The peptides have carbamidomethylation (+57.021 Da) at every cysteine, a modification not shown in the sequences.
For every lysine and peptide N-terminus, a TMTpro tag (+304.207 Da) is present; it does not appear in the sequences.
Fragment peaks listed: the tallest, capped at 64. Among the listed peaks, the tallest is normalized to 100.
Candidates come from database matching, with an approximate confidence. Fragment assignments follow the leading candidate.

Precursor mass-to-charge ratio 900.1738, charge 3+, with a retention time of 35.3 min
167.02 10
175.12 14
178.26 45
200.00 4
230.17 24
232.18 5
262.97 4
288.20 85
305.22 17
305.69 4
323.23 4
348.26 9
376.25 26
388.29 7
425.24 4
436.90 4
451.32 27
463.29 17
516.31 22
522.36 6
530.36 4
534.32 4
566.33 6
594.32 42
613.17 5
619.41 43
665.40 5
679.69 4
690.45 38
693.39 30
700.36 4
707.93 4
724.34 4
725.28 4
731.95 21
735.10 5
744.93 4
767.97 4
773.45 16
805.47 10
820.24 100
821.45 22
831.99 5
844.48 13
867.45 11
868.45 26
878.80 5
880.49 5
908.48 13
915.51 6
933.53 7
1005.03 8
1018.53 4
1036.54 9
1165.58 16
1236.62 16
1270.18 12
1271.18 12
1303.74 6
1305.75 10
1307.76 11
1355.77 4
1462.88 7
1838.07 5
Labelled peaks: 451.32 y1; 522.36 y2; 619.41 y3; 690.45 y4; 805.47 y5; 933.53 y6; 1462.88 y8; 731.95 y8^2+; 831.99 y10^2+; 376.25 b1; 463.29 b2; 594.32 b3; 693.39 b4; 821.45 b5; 908.48 b6; 1036.54 b7; 1165.58 b8; 1236.62 b9; 1005.03 b13^2+; 915.51 y6-H2O; 1018.53 b7-H2O; 348.26 a1; 566.33 a3; 665.40 a4; 880.49 a6; 530.36 internal-PK; 773.45 internal-PKQD; 844.48 internal-PKQDA; 305.22 whole tag
Best match: ASMVQSQEAPKQDAPAK, high, 99%
Mods: only the fixed ones; From protein: Ribosome-binding protein 1 (Rrbp1, Q99PL5); Residues: 813-829; Protein's organism: Mus musculus; Order not shown by the fragments: P10-K11

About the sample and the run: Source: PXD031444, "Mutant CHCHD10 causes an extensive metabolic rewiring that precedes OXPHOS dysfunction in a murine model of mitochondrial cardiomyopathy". This one is from Mus musculus. The sample: material: heart. The digest was prepared with trypsin. Instrument: Orbitrap Fusion Lumos, HCD.